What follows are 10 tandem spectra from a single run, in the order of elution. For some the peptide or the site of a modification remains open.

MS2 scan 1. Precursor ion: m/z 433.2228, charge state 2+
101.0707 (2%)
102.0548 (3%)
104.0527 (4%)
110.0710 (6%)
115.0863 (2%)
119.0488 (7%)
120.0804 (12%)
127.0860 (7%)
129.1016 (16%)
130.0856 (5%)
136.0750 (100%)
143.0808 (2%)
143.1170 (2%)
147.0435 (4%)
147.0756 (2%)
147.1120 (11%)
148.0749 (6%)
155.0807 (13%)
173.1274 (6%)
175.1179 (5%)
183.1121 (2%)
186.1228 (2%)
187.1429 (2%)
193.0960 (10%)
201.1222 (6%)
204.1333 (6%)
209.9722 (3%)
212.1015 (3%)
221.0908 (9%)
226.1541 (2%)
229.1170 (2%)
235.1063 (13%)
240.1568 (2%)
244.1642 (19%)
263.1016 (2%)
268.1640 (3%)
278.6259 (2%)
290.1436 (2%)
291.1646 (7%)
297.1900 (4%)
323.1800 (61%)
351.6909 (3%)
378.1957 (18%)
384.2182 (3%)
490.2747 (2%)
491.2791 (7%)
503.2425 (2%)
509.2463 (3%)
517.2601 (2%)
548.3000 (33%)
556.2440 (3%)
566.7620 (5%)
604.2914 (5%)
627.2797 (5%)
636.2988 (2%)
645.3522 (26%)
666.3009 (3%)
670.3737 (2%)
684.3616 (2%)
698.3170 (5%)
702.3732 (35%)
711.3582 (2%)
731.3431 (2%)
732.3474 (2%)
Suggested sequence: YGPGLSSGK 0.99
Monoisotopic mass: 864.4341 Da
Precursor mass error: -3.6 ppm
Order taken from the database: none
Peak annotations: 136.08 is Imm-Y; 323.18 is y7^2+; 702.37 is y8; 548.30 is y6; 645.35 is y7; 378.20 is y4; 129.10 is y1-H2O; 155.08 is int GP; 147.11 is y1; 193.10 is a2; 221.09 is b2; 491.28 is y5; 127.09 is int GP-CO; 291.16 is y3; 204.13 is y2; 173.13 is int LS-CO; 201.12 is int LS; 130.09 is y1-NH3; 212.10 is int GPG; 268.16 is int PGL; 351.69 is y8^2+; 684.36 is y8-H2O; 186.12 is y2-H2O; 183.11 is int LS-H2O

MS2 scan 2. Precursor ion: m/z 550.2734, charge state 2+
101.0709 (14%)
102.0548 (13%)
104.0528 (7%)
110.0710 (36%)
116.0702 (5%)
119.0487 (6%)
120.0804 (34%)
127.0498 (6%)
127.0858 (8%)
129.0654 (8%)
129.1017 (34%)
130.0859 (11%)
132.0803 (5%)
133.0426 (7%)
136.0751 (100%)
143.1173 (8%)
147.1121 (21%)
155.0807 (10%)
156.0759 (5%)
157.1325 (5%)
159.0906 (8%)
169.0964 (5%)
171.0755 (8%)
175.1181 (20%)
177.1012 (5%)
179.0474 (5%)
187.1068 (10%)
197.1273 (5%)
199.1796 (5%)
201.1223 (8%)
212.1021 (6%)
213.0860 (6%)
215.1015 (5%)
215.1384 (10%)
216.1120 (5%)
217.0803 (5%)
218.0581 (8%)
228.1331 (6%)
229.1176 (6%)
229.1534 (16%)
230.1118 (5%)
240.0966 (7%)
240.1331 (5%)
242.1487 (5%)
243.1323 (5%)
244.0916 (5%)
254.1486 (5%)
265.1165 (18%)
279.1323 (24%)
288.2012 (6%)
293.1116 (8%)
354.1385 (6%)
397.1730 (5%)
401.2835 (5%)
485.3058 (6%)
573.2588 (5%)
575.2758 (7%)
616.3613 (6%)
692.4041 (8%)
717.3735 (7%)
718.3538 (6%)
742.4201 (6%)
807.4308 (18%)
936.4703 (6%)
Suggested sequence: YEDQYIIR 0.90
Monoisotopic mass: 1098.5346 Da
Precursor mass error: -2.1 ppm
Order taken from the database: Q4-Y5
Peak annotations: 136.08 is Imm-Y; 175.12 is y1; 807.43 is y6; 265.12 is a2; 101.07 is Imm-Q; 102.05 is Imm-E; 692.40 is y5; 293.11 is b2; 936.47 is y7; 288.20 is y2; 401.28 is y3

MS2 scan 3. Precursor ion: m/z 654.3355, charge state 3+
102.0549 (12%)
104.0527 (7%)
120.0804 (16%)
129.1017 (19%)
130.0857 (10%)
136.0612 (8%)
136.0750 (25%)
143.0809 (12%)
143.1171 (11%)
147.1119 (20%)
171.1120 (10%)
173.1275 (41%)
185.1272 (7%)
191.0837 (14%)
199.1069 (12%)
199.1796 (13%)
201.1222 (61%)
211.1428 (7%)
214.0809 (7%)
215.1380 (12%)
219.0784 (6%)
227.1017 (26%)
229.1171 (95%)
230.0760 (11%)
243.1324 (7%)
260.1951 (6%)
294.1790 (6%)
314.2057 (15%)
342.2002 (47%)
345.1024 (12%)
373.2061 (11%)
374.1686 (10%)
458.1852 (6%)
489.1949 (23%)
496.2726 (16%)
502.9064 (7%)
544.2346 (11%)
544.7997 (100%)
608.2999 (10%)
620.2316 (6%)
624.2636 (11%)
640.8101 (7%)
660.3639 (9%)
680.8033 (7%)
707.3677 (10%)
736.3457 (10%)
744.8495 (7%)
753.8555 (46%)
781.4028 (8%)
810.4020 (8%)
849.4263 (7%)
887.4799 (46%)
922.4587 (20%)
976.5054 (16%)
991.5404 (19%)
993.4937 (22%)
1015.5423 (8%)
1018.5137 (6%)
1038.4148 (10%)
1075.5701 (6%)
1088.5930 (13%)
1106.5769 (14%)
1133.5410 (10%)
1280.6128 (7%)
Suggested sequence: VEIIPEFDMPGHGHAAIK 0.99
Monoisotopic mass: 1959.9877 Da
Precursor mass error: -1.5 ppm
Order taken from the database: V1-E2, P5-E6, P10-A16
Peak annotations: 229.12 is b2; 201.12 is a2; 342.20 is b3; 887.48 is y9; 753.86 is y14^2+; 227.10 is int PE; 489.19 is int PEFD; 922.46 is y17-H2O^2+; 147.11 is y1; 129.10 is y1-H2O; 120.08 is Imm-F; 314.21 is a3; 215.14 is int EI-CO; 199.11 is int PE-CO; 143.08 is int AA; 102.05 is Imm-E; 1133.54 is y11; 374.17 is int PEF; 130.09 is y1-NH3; 810.40 is y15^2+; 640.81 is y12^2+; 104.05 is Imm-M; 1280.61 is y12; 211.14 is int IP; 744.85 is y14-H2O^2+; 243.13 is int EI; 185.13 is int AI; 260.20 is y2; 1018.51 is y10; 620.23 is int PEFDM

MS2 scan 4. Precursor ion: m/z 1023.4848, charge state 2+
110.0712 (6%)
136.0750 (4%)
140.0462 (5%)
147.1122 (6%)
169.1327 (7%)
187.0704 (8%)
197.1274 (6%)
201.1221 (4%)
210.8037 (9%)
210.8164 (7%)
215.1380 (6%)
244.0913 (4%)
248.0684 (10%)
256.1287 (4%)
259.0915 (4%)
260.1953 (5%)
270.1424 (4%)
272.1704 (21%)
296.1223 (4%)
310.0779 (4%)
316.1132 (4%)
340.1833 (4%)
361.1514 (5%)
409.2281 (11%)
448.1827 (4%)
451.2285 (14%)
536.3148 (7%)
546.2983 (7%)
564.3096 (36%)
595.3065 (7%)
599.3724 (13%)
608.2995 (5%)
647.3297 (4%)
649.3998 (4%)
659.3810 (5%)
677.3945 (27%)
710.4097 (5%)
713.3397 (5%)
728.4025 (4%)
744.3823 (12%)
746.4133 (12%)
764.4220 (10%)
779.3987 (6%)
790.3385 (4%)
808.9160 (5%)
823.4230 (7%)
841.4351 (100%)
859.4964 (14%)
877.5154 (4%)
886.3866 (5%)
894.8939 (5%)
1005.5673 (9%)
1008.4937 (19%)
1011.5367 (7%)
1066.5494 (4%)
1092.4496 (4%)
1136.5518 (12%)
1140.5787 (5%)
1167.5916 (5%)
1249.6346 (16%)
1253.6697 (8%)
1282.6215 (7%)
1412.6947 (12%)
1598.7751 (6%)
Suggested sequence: SC[Carbamidomethyl]LSSEEIEGLPPGGGLESK 0.99
Monoisotopic mass: 2044.9623 Da
Precursor mass error: -3.5 ppm
Order taken from the database: S1-C2, S5-E7, G14-S19
Peak annotations: 841.44 is y9; 744.38 is y8; 248.07 is b2; 1253.67 is y13; 823.42 is y9-H2O; 1011.54 is y11; 1598.78 is y16; 147.11 is y1; 1140.58 is y12; 361.15 is b3; 448.18 is b4; 1092.45 is b10; 647.33 is y7

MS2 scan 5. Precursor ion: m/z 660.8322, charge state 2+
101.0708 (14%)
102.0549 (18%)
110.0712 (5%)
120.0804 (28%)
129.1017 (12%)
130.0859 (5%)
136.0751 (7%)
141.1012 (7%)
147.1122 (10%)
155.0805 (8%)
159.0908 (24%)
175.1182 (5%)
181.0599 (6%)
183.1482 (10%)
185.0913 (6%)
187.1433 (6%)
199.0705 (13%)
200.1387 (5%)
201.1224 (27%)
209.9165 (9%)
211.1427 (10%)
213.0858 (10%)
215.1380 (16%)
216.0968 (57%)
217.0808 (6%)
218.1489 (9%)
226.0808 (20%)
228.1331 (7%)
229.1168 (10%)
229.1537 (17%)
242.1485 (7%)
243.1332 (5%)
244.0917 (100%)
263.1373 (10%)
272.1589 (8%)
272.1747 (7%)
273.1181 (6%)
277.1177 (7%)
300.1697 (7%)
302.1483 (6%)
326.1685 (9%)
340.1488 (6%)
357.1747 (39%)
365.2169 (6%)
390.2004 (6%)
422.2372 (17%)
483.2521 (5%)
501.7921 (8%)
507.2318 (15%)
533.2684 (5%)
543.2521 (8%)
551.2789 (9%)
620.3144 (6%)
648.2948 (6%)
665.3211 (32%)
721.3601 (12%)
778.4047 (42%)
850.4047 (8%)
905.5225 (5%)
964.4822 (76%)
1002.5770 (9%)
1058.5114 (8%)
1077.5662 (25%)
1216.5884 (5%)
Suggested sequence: NEIWLNEGFAK 0.99
Monoisotopic mass: 1319.6510 Da
Precursor mass error: -0.9 ppm
Order taken from the database: N1-E2
Peak annotations: 244.09 is b2; 964.48 is y8; 216.10 is a2; 778.40 is y7; 357.17 is b3; 665.32 is y6; 120.08 is Imm-F; 201.12 is y2-NH3; 1077.57 is y9; 159.09 is Imm-W; 226.08 is b2-H2O; 102.05 is Imm-E; 422.24 is y4; 215.14 is int EI-CO; 129.10 is y1-H2O; 147.11 is y1; 551.28 is y5; 218.15 is y2; 543.25 is b4; 228.13 is int LN; 300.17 is int IW; 272.17 is int IW-CO; 340.15 is b3-NH3; 365.22 is y3; 648.29 is y6-NH3; 130.09 is y1-NH3; 533.27 is y5-H2O; 200.14 is y2-H2O; 243.13 is int EI

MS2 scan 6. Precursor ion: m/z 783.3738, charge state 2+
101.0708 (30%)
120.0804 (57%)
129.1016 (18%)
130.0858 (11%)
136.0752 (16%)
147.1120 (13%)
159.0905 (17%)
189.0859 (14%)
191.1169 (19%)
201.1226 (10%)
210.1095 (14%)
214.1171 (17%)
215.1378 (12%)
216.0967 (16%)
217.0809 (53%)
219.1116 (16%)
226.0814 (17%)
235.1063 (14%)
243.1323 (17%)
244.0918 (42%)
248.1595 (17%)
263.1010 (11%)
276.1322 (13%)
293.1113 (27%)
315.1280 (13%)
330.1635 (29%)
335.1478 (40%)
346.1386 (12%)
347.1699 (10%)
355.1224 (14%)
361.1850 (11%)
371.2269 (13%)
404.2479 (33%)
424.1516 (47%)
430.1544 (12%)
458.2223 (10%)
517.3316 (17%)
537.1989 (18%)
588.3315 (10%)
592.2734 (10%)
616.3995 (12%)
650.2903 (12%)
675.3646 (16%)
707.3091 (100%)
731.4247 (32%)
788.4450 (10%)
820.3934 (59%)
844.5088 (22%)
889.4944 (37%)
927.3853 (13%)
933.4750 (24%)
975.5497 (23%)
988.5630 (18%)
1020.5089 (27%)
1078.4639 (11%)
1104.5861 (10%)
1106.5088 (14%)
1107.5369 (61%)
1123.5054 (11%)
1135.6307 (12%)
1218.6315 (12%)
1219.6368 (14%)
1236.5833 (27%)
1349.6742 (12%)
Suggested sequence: SELESSLLGLSDC[Carbamidomethyl]R 0.99
Monoisotopic mass: 1564.7403 Da
Precursor mass error: -4.6 ppm
Order taken from the database: S1-E2, S11-D12, C13-R14
Peak annotations: 707.31 is y6; 1107.54 is y10; 820.39 is y7; 217.08 is b2; 335.15 is y2; 330.16 is b3; 1236.58 is y11; 1020.51 is y9; 933.48 is y8; 537.20 is y4; 189.09 is a2; 371.23 is int SLLG; 650.29 is y5; 1349.67 is y12

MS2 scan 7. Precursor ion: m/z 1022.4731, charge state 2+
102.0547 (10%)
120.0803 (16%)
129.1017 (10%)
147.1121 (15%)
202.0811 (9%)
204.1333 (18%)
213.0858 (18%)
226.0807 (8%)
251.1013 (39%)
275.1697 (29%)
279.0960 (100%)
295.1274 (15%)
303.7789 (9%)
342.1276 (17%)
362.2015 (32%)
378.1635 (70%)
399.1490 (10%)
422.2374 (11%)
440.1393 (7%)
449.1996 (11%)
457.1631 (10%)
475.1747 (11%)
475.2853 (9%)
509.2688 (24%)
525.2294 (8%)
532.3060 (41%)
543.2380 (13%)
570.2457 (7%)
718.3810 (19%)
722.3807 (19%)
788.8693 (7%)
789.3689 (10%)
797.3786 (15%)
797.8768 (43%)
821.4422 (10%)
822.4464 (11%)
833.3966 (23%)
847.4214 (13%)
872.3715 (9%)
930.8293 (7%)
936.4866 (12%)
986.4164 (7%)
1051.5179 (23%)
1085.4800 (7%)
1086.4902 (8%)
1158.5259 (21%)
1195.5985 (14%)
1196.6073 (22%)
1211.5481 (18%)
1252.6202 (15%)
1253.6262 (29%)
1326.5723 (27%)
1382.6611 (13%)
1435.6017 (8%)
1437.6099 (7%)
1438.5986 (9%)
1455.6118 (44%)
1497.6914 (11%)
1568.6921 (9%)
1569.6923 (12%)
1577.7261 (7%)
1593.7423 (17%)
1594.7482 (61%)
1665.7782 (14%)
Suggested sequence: GSENSIEDC[Carbamidomethyl]GFKWGISGAK as its M+2 isotope 0.90
Monoisotopic mass: 2040.9211 Da
Order taken from the database: G1-S5, I6-K12, G17-A18
Peak annotations: 532.31 is y6; 362.20 is y4; 275.17 is y3; 718.38 is y7; 120.08 is Imm-F; 147.11 is y1; 475.17 is b5; 129.10 is y1-H2O; 457.16 is b5-H2O; 102.05 is Imm-E; 475.29 is y5; 570.25 is b6-H2O

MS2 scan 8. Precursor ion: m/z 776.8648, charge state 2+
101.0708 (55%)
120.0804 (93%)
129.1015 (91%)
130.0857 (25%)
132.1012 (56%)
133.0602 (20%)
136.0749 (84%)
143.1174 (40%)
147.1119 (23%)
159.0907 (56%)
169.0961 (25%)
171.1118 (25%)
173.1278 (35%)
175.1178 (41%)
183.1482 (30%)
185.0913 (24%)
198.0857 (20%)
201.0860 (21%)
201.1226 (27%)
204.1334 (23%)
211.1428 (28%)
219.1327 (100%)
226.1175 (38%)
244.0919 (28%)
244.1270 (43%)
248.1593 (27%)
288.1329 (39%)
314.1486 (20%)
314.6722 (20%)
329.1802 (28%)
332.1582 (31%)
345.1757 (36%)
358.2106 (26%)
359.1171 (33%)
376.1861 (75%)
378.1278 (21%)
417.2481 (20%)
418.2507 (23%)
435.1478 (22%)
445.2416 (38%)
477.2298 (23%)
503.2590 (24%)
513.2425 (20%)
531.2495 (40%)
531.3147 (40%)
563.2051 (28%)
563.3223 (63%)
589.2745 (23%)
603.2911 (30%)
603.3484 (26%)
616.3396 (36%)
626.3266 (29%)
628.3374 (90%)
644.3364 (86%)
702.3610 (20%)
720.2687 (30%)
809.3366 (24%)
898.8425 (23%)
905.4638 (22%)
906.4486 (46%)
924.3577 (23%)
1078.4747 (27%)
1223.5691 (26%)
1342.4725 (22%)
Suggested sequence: DKTWIGFDDQQSL 0.99
Monoisotopic mass: 1551.7205 Da
Precursor mass error: -3.5 ppm
Order taken from the database: D1-K2, G6-D9
Peak annotations: 219.13 is y2; 120.08 is Imm-F; 644.34 is b5; 159.09 is Imm-W; 132.10 is y1; 101.07 is Imm-Q; 244.13 is b2; 531.25 is b4; 226.12 is b2-H2O; 616.34 is a5; 345.18 is b3; 359.12 is int DDQ; 626.33 is b5-H2O; 329.18 is y3-H2O; 1078.47 is b9; 201.12 is y2-H2O; 503.26 is a4; 435.15 is int GFDD; 378.13 is int FDD; 513.24 is b4-H2O

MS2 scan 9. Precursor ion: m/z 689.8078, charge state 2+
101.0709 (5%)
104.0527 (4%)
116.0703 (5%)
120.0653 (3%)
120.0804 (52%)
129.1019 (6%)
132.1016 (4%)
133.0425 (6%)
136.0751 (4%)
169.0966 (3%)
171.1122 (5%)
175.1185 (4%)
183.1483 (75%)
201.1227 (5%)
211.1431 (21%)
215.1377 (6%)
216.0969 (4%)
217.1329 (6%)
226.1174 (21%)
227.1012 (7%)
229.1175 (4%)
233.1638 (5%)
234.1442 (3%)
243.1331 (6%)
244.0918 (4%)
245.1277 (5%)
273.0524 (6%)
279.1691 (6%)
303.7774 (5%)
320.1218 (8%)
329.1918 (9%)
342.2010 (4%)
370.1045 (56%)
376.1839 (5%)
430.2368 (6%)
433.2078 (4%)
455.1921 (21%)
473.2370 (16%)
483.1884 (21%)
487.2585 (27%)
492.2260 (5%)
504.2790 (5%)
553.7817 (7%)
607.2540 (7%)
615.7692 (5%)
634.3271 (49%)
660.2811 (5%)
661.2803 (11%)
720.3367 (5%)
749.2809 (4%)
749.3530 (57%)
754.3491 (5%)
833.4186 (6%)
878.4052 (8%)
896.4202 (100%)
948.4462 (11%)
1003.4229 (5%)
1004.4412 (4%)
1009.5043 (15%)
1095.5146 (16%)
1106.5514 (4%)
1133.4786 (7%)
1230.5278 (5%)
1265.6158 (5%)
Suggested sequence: C[Pyro-carbamidomethyl]EPIFDFGTGPR 0.75
Peak annotations: 896.42 is y8; 183.15 is int PI-CO; 749.35 is y7; 370.10 is b3; 120.08 is Imm-F; 634.33 is y6; 487.26 is y5; 211.14 is int PI; 483.19 is b4; 455.19 is a4; 473.24 is int PIFD; 1009.50 is y9; 329.19 is y3; 878.41 is y8-H2O; 320.12 is int DFG; 227.10 is int EP; 553.78 is y10^2+; 430.24 is y4; 273.05 is b2; 376.18 is int IFD; 175.12 is y1; 1106.55 is y10; 216.10 is int GTG

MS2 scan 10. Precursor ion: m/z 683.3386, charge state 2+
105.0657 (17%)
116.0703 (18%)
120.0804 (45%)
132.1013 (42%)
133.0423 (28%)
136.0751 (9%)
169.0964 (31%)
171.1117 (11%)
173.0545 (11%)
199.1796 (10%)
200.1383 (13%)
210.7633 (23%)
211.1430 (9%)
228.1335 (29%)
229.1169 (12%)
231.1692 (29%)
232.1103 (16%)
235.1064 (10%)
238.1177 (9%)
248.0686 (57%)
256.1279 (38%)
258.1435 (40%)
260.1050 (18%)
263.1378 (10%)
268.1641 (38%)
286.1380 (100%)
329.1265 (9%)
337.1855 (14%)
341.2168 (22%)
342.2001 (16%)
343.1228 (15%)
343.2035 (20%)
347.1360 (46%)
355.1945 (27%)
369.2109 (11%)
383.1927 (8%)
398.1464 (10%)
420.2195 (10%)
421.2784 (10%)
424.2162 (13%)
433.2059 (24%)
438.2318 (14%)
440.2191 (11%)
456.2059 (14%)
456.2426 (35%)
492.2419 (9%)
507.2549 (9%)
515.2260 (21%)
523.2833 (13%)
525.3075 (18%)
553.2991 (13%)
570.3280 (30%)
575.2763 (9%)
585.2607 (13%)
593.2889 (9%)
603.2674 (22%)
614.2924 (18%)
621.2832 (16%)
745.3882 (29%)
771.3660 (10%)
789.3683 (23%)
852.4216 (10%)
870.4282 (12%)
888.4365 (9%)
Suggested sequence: DGIFSTPAVSC[Carbamidomethyl]VI 0.99
Monoisotopic mass: 1364.6646 Da
Precursor mass error: -1.4 ppm
Order taken from the database: D1-G2, S5-T6, P7-A8, S10-C11
Peak annotations: 286.14 is b3; 347.14 is int VSC[Carbamidomethyl]; 120.08 is Imm-F; 132.10 is y1; 258.14 is a3; 268.16 is int PAV; 231.17 is y2; 745.39 is y7; 133.04 is Imm-C(cam); 355.19 is int PAVS; 433.21 is b4; 789.37 is b8; 603.27 is b6-H2O; 515.23 is int PAVSC[Carbamidomethyl]; 614.29 is int PAVSC[Carbamidomethyl]V; 621.28 is b6; 870.43 is b9-H2O; 369.21 is int TPAV; 173.05 is b2; 771.37 is b8-H2O; 593.29 is a6; 888.44 is b9; 329.13 is int VSC[Carbamidomethyl]-H2O

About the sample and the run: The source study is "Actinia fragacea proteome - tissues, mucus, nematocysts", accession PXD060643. The analysed material came from Actinia fragacea. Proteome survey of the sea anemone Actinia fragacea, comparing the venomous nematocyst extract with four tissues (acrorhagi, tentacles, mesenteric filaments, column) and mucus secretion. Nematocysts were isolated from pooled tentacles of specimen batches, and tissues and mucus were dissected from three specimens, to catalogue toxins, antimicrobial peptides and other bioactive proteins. Experimental condition: extract: SDT buffer protein extract, trypsin digest. Peptides were generated by digestion with trypsin. Which instrument and fragmentation? Q Exactive HF and HCD.